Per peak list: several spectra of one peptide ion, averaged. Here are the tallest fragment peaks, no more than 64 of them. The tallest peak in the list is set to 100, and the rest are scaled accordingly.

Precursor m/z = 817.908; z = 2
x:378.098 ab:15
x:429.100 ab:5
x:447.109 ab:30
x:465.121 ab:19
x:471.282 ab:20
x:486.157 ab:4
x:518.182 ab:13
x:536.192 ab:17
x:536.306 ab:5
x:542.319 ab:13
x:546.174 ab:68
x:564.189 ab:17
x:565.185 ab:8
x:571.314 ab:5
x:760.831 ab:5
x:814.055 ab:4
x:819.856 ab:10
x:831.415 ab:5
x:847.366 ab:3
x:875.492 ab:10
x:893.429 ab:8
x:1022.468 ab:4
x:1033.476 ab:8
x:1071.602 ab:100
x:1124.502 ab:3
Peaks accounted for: 471.282 (y4+), 542.319 (y5+), 875.492 (y8+), 1071.602 (y10+), 536.306 (y10++), 378.098 (b3+), 465.121 (b4+), 564.189 (b5+), 447.109 (b4-H2O+), 546.174 (b5-H2O+), 536.192 (a5+), 565.185 (b5+ M+1)
Candidate: DDM(+15.99)SVPVYAVAPLNK
Est. probability: 90%
Modified residues: oxidation on M3 | Chemical formula: C72H115N17O24S | Intensity explained: 81% | Cleavages seen: 6 of 14 | Species: Zea mays

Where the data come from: Organism: Zea mays. Acquired with CID fragmentation.